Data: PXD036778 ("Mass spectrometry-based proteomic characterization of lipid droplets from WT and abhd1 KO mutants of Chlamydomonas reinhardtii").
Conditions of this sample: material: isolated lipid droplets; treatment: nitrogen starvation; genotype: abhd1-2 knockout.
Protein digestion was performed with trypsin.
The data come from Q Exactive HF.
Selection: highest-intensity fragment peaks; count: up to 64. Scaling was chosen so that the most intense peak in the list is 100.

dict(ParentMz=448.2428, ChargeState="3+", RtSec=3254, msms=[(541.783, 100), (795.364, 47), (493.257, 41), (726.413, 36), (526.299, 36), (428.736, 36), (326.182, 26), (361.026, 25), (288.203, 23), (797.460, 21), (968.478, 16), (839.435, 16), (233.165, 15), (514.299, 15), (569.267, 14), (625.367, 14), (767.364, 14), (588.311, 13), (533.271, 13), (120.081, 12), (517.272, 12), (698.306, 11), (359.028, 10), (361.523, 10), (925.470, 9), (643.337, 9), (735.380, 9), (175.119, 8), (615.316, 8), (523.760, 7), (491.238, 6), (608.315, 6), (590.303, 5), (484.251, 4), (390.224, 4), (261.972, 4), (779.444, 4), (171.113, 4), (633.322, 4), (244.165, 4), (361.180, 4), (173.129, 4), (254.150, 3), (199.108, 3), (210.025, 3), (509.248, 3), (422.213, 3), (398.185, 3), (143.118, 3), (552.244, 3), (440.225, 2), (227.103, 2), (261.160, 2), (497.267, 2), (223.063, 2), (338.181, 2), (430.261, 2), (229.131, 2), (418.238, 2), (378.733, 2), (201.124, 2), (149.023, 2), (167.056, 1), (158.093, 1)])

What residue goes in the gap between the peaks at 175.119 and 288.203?
The step is 113.084; leucine or isoleucine (L/I) has residue mass 113.084 and matches it.

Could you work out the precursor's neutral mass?
Subtract 1.00728 from the m/z and multiply the result by 3: 1341.707 Da.

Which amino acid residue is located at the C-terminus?
Arginine, R.

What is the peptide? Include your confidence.
1. LFPEGREPEIR - very high, 99%

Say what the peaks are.
120.081 = Imm-F, 158.093 = y1-NH3, 175.119 = y1, 199.108 = PE-CO internal, 227.103 = PE internal, 233.165 = a2, 261.160 = b2, 288.203 = y2, 361.523 = y9+++, 428.736 = y7++, 440.225 = PEGR internal, 484.251 = y8-H2O++, 493.257 = y8++, 497.267 = y4-NH3, 514.299 = y4, 533.271 = y9-NH3++, 541.783 = y9++, 569.267 = PEGRE internal, 615.316 = y10++, 643.337 = y5, 839.435 = y7-NH3, 968.478 = y8-NH3